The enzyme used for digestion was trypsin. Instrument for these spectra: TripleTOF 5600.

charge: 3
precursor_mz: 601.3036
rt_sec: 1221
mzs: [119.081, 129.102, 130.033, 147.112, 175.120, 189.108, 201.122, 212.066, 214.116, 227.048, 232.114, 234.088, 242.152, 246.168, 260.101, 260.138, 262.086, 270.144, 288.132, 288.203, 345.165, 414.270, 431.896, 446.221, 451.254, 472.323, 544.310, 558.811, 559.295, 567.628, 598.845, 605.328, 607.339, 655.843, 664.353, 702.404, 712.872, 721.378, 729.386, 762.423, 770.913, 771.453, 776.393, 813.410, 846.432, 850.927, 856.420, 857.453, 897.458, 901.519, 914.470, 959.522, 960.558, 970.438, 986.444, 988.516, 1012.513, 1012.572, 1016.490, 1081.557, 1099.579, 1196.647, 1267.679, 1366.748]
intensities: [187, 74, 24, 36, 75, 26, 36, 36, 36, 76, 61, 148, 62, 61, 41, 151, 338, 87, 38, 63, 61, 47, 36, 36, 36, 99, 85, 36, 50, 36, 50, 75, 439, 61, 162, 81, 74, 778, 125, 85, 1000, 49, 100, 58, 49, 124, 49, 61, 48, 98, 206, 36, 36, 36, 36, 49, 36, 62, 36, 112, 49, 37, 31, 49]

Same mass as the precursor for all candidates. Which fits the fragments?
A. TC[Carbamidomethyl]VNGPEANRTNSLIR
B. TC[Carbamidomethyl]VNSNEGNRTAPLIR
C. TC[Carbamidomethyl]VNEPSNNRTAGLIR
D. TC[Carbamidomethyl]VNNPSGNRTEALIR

Choice D, TC[Carbamidomethyl]VNNPSGNRTEALIR. Matched b and y ions: 7 for A, 7 for B, 7 for C and 11 for D.

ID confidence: confident, 99%
Identified fragments: 175.120 = y1 | 234.088 = a2 | 262.086 = b2 | 288.203 = y2 | 472.323 = y4 | 558.811 = y10^2 | 607.339 = y11^2 | 655.843 = y12-17^2 | 664.353 = y12^2 | 702.404 = y6 | 712.872 = y13-17^2 | 721.378 = y13^2 | 770.913 = y14^2 | 850.927 = y15^2 | 1012.572 = y9-17 | 1099.579 = y10-17 | 1196.647 = y11-17